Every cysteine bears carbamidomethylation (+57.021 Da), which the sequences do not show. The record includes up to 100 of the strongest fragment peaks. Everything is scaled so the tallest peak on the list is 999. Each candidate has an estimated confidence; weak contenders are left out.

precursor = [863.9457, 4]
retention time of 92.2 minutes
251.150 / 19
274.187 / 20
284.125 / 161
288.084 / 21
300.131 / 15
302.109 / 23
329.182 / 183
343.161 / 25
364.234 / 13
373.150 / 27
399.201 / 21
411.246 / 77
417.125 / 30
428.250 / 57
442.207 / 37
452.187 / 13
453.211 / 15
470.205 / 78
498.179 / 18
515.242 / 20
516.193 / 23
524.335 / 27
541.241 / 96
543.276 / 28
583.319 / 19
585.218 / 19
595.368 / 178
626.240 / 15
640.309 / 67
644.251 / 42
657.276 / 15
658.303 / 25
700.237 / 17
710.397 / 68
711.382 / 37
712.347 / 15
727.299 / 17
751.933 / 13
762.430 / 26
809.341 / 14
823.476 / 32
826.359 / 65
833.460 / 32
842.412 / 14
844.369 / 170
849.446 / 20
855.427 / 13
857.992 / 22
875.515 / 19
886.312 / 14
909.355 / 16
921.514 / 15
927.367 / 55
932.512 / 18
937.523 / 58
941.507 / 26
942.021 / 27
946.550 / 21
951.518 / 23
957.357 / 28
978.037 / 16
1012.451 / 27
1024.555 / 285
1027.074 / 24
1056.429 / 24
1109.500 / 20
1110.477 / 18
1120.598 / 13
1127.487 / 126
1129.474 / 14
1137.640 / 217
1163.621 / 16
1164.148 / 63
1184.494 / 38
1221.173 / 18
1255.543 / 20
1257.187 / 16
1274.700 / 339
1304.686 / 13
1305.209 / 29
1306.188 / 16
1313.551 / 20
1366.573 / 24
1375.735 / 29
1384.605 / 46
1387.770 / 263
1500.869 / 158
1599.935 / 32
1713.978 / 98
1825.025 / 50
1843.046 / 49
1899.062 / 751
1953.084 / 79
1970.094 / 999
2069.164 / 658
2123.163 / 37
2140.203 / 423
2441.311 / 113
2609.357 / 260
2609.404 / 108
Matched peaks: 274.187 y2 +VR | 411.246 y3 +H | 524.335 y4 +I | 595.368 y5 +A | 710.397 y6 +D | 823.476 y7 +I | 937.523 y8 +N | 1024.555 y9 +S | 1137.640 y10 +L | 1274.700 y11 +H | 1387.770 y12 +L | 1500.869 y13 +I | 1599.935 y14 +V | 1713.978 y15 +N | 921.514 y16^2 +Q | 1899.062 y17 +G | 1970.094 y18 +A | 2069.164 y19 +V | 2140.203 y20 +A | 2441.311 y22 +DW | 2609.404 y24 +PA | 1305.209 y24^2 | 329.182 b3 +SLQ | 428.250 b4 +V | 543.276 b5 +D | 658.303 b6 +D | 844.369 b8 +GE | 1012.451 b10 +PA | 1127.487 b11 +D | 1384.605 b13 +WA | 1825.025 y16-NH3 | 1953.084 y18-NH3 | 2123.163 y20-NH3 | 826.359 b8-H2O | 251.150 int LH | 284.125 int GEP | 288.084 int DDG | 300.131 int GQN | 343.161 int QVD | 364.234 int ILH | 373.150 int ADW | 399.201 int GQNV | 417.125 int DDGE | 470.205 int PADW | 541.241 int PADWA | 640.309 int PADWAV
What it could be:
#1 SLQVDDGEPADWAVAGQNVILHLSNIDAIHVR [99%]
Modifications: none; Elemental formula: C151H238N44O49; Monoisotopic mass: 3451.7484 Da; Intensity explained: 81%; Backbone bonds with an ion: 26 of 31; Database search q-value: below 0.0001; Protein match: Elongation factor 1 alpha-like protein (SMACR_06156, A0A8S8ZEB7); Precursor neutral mass: 3451.754 Da; Residues whose order the peaks leave open: S1-Q3, G7-E8, P9-A10, V31-R32

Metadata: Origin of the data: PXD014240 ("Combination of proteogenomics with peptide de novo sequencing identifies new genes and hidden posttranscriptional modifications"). The sample was obtained from Sordaria macrospora. Recorded for this sample: strain: R19027 (wild type); genotype: wild type; genome: PRJNA391581; material: mycelium; time: 7 days; medium: BMM liquid medium; method: trypsin digestion, pH 8. The digestion used trypsin.